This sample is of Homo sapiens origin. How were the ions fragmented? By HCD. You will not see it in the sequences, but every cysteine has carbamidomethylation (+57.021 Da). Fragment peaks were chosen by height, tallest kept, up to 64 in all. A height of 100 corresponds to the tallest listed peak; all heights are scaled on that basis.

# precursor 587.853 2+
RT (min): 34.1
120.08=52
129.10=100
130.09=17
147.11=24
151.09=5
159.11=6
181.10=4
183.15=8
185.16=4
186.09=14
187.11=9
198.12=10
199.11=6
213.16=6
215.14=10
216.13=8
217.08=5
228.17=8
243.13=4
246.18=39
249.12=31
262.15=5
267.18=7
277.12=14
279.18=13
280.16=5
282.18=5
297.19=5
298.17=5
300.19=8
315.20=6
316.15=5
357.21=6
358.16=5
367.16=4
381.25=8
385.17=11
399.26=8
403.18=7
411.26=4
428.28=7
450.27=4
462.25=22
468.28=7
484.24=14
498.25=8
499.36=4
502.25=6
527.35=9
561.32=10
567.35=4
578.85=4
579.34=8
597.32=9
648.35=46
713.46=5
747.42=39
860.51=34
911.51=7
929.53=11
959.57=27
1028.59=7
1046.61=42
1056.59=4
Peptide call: KSVLVSVSEVK (confidence 99%)
Modifications: none | Elemental formula: C52H95N13O17 | Theoretical neutral mass: 1173.6969 Da | Bond coverage: 9 of 10 | Measured neutral mass: 1173.691 Da | Order not shown by the fragments: S8-E9
What each peak is: y1-H2O (129.10); y1-NH3 (130.09); y1 (147.11); int. SV-CO (159.11); int. VL-CO (185.16); int. SV (187.11); b2-H2O (198.12); b2-NH3 (199.11); int. VL (213.16); b2 (216.13); int. SE (217.08); y2-H2O (228.17); y2 (246.18); int. SVL-H2O (282.18); b3-H2O (297.19); b3-NH3 (298.17); int. SVL (300.19); b3 (315.20); int. VSE (316.15); y3-H2O (357.21); int. SVLV (399.26); int. SVSE (403.18); b4-NH3 (411.26); b4 (428.28); y4 (462.25); b5 (527.35); y5 (561.32); p-H2O++ (578.85); p-NH3++ (579.34); y6 (648.35); b7 (713.46); y7 (747.42); y8 (860.51); b9-H2O (911.51); b9 (929.53); y9 (959.57); b10 (1028.59); y10 (1046.61)